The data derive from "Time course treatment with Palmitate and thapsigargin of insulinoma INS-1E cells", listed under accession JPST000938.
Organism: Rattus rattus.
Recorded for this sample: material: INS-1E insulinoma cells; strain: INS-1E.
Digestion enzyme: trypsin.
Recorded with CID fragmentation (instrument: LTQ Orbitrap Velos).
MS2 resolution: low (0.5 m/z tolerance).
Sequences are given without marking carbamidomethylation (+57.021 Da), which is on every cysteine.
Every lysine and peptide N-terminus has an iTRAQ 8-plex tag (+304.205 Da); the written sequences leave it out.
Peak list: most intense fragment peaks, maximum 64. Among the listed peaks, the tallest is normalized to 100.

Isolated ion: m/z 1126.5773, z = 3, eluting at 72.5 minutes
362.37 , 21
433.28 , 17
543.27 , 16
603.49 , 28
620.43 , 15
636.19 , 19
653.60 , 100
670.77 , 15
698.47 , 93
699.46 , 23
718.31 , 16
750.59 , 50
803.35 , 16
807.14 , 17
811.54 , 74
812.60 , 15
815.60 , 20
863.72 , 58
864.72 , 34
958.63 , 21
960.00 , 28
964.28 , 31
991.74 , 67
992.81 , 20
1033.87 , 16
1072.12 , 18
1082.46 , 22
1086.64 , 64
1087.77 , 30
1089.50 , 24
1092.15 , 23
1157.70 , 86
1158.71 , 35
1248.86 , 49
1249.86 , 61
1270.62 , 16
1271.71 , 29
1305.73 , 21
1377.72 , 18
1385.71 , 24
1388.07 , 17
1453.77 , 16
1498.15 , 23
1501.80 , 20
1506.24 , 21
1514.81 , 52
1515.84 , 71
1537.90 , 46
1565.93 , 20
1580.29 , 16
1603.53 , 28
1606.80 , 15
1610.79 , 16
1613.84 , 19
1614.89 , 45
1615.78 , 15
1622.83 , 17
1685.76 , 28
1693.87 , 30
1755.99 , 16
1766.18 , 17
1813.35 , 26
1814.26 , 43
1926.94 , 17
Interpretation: GIQFLQEQGM[Oxidation]LGAAVEDIAQFLHQEER
Confidence: 99%
Molecular formula: C141[13C]7H233N40[15N]O47S | Mass error: +2.1 ppm | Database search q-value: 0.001 | Precursor neutral mass: 3376.710 Da
Fragment annotation:
362.37,b_1
433.28,y_3
603.49,b_3
636.19,y_10(2+)
653.60,b_9(2+)
698.47,y_5
699.46,y_5 iso1
750.59,b_4
811.54,y_6
812.60,y_6 iso1
863.72,b_5
864.72,b_5 iso1
958.63,y_7
991.74,b_6
992.81,b_6 iso1
1086.64,y_8
1087.77,y_8 iso1
1157.70,y_9
1158.71,y_9 iso1
1248.86,b_8
1305.73,b_9 or y_23-H2O(2+)
1385.71,y_11
1514.81,y_12
1537.90,b_25(2+)
1565.93,b_11
1613.84,y_13
1622.83,b_12
1693.87,b_13
1755.99,y_15